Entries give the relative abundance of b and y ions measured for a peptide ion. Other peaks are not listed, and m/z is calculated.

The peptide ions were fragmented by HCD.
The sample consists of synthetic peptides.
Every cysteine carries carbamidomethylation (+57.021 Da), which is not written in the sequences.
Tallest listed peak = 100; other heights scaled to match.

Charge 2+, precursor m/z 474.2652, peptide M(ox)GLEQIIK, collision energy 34
147.113/100 "y(1)"
205.064/42 "b(2)"
260.197/58 "y(2)"
318.148/31 "b(3)"
373.281/23 "y(3)"
447.191/9 "b(4)"
501.340/28 "y(4)"
575.249/10 "b(5)"
630.382/92 "y(5)"
688.333/3 "b(6)"
743.466/28 "y(6)"
800.488/50 "y(7)"

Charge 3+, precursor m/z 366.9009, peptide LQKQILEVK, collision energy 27
147.113/66 "y(1)"
242.150/29 "b(2)"
244.658/5 "y(4) 2+"
246.181/100 "y(2)"
249.655/3 "b(4) 2+"
301.200/2 "y(5) 2+"
306.197/4 "b(5) 2+"
362.739/2 "b(6) 2+"
370.245/13 "b(3)"
375.224/34 "y(3)"
429.276/23 "y(7) 2+"
488.308/84 "y(4)"
493.306/9 "y(8) 2+"
498.303/44 "b(4)"
601.392/36 "y(5)"
611.388/18 "b(5)"
729.451/30 "y(6)"
857.545/3 "y(7)"

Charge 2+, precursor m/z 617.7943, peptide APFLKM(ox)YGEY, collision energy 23
169.097/23 "b(2)"
182.081/45 "y(1)"
311.124/6 "y(2)"
316.166/17 "b(3)"
368.145/6 "y(3)"
429.250/14 "b(4)"
462.736/2 "b(8) 2+"
527.257/67 "b(9) 2+"
531.209/4 "y(4)"
533.749/26 "y(8) 2+"
557.345/4 "b(5)"
582.276/100 "y(9) 2+"
678.244/3 "y(5)"
704.380/4 "b(6)"
806.339/32 "y(6)"
867.443/15 "b(7)"
919.423/22 "y(7)"
924.465/16 "b(8)"
1053.507/45 "b(9)"
1066.491/41 "y(8)"
1163.544/3 "y(9)"

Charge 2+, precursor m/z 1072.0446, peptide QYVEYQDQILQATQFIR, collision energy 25
175.119/49 "y(1)"
288.203/8 "y(2)"
292.129/34 "b(2)"
391.198/36 "b(3)"
435.271/36 "y(3)"
520.240/25 "b(4)"
563.330/28 "y(4)"
664.378/47 "y(5)"
683.304/9 "b(5)"
735.415/72 "y(6)"
811.362/9 "b(6)"
812.428/8 "y(13) 2+"
863.473/91 "y(7)"
926.389/9 "b(7)"
976.557/100 "y(8)"
1089.641/26 "y(9)"
1167.532/30 "b(9)"
1217.700/32 "y(10)"
1280.616/9 "b(10)"
1332.727/49 "y(11)"
1408.674/8 "b(11)"
1460.786/25 "y(12)"
1623.849/8 "y(13)"
1752.891/8 "y(14)"

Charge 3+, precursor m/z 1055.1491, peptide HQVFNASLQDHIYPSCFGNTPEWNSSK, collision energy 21
266.125/36 "b(2)"
321.177/2 "y(3)"
365.193/14 "b(3)"
435.220/6 "y(4)"
512.262/6 "b(4)"
513.262/2 "b(9) 2+"
621.299/8 "y(5)"
626.305/5 "b(5)"
639.305/26 "b(11) 2+"
695.847/60 "b(12) 2+"
697.342/5 "b(6)"
777.378/100 "b(13) 2+"
784.374/2 "b(7)"
805.849/24 "y(14) 2+"
825.905/2 "b(14) 2+"
847.394/22 "y(7)"
869.421/5 "b(15) 2+"
887.380/9 "y(15) 2+"
943.923/2 "y(16) 2+"
948.442/6 "y(8)"
949.436/7 "b(16) 2+"
1012.452/14 "y(17) 2+"
1022.970/8 "b(17) 2+"
1025.516/7 "b(9)"
1051.481/5 "b(18) 2+"
1062.485/5 "y(9)"
1069.965/2 "y(18) 2+"
1108.503/8 "b(19) 2+"
1119.506/8 "y(10)"
1133.995/2 "y(19) 2+"
1140.543/7 "b(10)"
1159.026/19 "b(20) 2+"
1234.053/7 "y(21) 2+"
1266.575/7 "y(11)"
1269.571/3 "y(22) 2+"
1272.074/7 "b(22) 2+"
1277.602/3 "b(11)"
1390.686/5 "b(12)"
1400.127/14 "y(24) 2+"
1449.661/44 "y(25) 2+"
1513.691/11 "y(26) 2+"
1553.750/7 "b(13)"
1610.690/34 "y(14)"
1773.754/15 "y(15)"
1886.838/3 "y(16)"

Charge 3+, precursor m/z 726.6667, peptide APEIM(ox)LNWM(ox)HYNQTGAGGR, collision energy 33
169.097/79 "b(2)"
175.119/57 "y(1)"
289.162/9 "y(3)"
298.140/94 "b(3)"
411.224/12 "b(4)"
417.220/46 "y(5)"
518.268/58 "y(6)"
530.750/40 "y(10) 2+"
558.259/11 "b(5)"
604.267/10 "y(11) 2+"
646.327/33 "y(7)"
671.343/7 "b(6)"
697.307/35 "y(12) 2+"
754.328/17 "y(13) 2+"
760.370/100 "y(8)"
810.870/32 "y(14) 2+"
884.388/35 "y(15) 2+"
923.433/100 "y(9)"
940.930/40 "y(16) 2+"
973.930/48 "b(17) 2+"
1005.451/24 "y(17) 2+"
1060.492/66 "y(10)"
1207.527/13 "y(11)"

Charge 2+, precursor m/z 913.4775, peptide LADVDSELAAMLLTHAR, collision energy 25
175.119/13 "y(1)"
246.156/13 "y(2)"
300.155/19 "b(3)"
383.215/15 "y(3)"
399.224/11 "b(4)"
484.263/58 "y(4)"
514.251/16 "b(5)"
597.347/38 "y(5)"
710.431/38 "y(6)"
730.325/14 "b(7)"
763.903/16 "y(14) 2+"
821.417/62 "y(15) 2+"
841.471/61 "y(7)"
843.409/15 "b(8)"
856.935/20 "y(16) 2+"
912.508/73 "y(8)"
983.545/100 "y(9)"
985.484/13 "b(10)"
1096.630/65 "y(10)"
1225.672/16 "y(11)"
1312.704/23 "y(12)"
1427.731/36 "y(13)"

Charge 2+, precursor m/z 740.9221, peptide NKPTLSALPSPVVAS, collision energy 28
106.050/4 "y(1)"
177.087/21 "y(2)"
243.145/22 "b(2)"
276.155/19 "y(3)"
340.198/2 "b(3)"
356.703/2 "b(7) 2+"
413.245/6 "b(8) 2+"
441.246/2 "b(4)"
461.771/4 "b(9) 2+"
472.277/32 "y(5)"
505.287/10 "b(10) 2+"
553.814/20 "b(11) 2+"
554.330/21 "b(5)"
559.309/3 "y(6)"
603.348/55 "b(12) 2+"
641.362/7 "b(6)"
652.882/30 "b(13) 2+"
656.361/54 "y(7)"
688.401/10 "b(14) 2+"
712.399/24 "b(7)"
769.445/11 "y(8)"
825.483/100 "b(8)"
922.536/4 "b(9)"
927.515/3 "y(10)"
1009.568/47 "b(10)"
1106.620/1 "b(11)"
1205.689/59 "b(12)"
1238.699/8 "y(13)"
1304.757/12 "b(13)"

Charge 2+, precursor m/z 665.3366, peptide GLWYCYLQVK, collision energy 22
147.113/15 "y(1)"
171.113/9 "b(2)"
246.181/11 "y(2)"
357.192/31 "b(3)"
374.240/13 "y(3)"
487.244/3 "y(7) 2+"
487.324/7 "y(4)"
520.255/8 "b(4)"
580.284/100 "y(8) 2+"
636.826/2 "y(9) 2+"
650.387/12 "y(5)"
680.286/6 "b(5)"
810.418/42 "y(6)"
843.349/5 "b(6)"
956.433/8 "b(7)"
973.481/65 "y(7)"
1084.492/6 "b(8)"
1159.560/21 "y(8)"
1183.560/8 "b(9)"

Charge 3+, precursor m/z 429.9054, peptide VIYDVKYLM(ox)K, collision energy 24
147.113/2 "y(1)"
213.160/11 "b(2)"
294.148/2 "y(2)"
349.699/1 "y(5) 2+"
399.233/21 "y(6) 2+"
407.232/1 "y(3)"
456.747/5 "y(7) 2+"
491.250/2 "b(4)"
538.278/100 "y(8) 2+"
570.296/7 "y(4)"
571.302/1 "b(9) 2+"
594.820/40 "y(9) 2+"
698.391/5 "y(5)"
797.459/3 "y(6)"
912.486/4 "y(7)"

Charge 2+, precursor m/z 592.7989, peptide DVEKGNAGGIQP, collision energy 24
116.071/100 "y(1)"
215.103/15 "b(2)"
244.129/22 "y(2)"
344.145/4 "b(3)"
386.185/2 "b(8) 2+"
414.696/15 "b(9) 2+"
471.238/31 "b(10) 2+"
535.267/26 "b(11) 2+"
542.293/1 "y(6)"
643.305/6 "b(6)"
713.358/6 "y(8)"
714.342/11 "b(7)"
771.363/7 "b(8)"
828.385/82 "b(9)"
841.453/3 "y(9)"
941.469/66 "b(10)"
970.495/5 "y(10)"
1069.527/86 "b(11)"

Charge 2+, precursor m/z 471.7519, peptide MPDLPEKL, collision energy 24
132.102/18 "y(1)"
229.101/8 "b(2)"
260.197/7 "y(2)"
344.127/7 "b(3)"
406.232/100 "y(7) 2+"
457.212/13 "b(4)"
486.292/31 "y(4)"
554.264/1 "b(5)"
599.376/12 "y(5)"
683.307/16 "b(6)"
714.403/24 "y(6)"
811.456/84 "y(7)"

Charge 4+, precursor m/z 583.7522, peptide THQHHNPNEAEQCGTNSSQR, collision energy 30
175.119/8 "y(1)"
239.114/23 "b(2)"
303.178/4 "y(2)"
367.172/5 "b(3)"
378.170/19 "b(6) 2+"
390.210/20 "y(3)"
432.522/5 "b(11) 3+"
455.196/7 "y(8) 2+"
477.242/38 "y(4)"
483.718/13 "b(8) 2+"
548.239/60 "b(9) 2+"
583.746/71 "y(10) 2+"
591.284/58 "y(5)"
641.290/7 "b(5)"
648.279/100 "b(11) 2+"
692.332/25 "y(6)"
712.309/57 "b(12) 2+"
749.354/42 "y(7)"
755.333/22 "b(6)"
792.324/6 "b(13) 2+"
820.835/17 "b(14) 2+"
909.384/20 "y(8)"

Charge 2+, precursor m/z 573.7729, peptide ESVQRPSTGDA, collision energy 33
205.082/59 "y(2)"
217.082/32 "b(2)"
262.103/16 "y(3)"
316.150/3 "b(3)"
363.151/16 "y(4)"
416.201/8 "y(8) 2+"
443.225/1 "b(8) 2+"
444.209/2 "b(4)"
450.183/4 "y(5)"
465.736/8 "y(9) 2+"
471.736/1 "b(9) 2+"
547.236/59 "y(6)"
600.310/43 "b(5)"
697.363/2 "b(6)"
703.337/89 "y(7)"
784.395/11 "b(7)"
831.396/100 "y(8)"
885.442/13 "b(8)"
930.464/49 "y(9)"
942.464/17 "b(9)"
1017.496/14 "y(10)"
1057.491/10 "b(10)"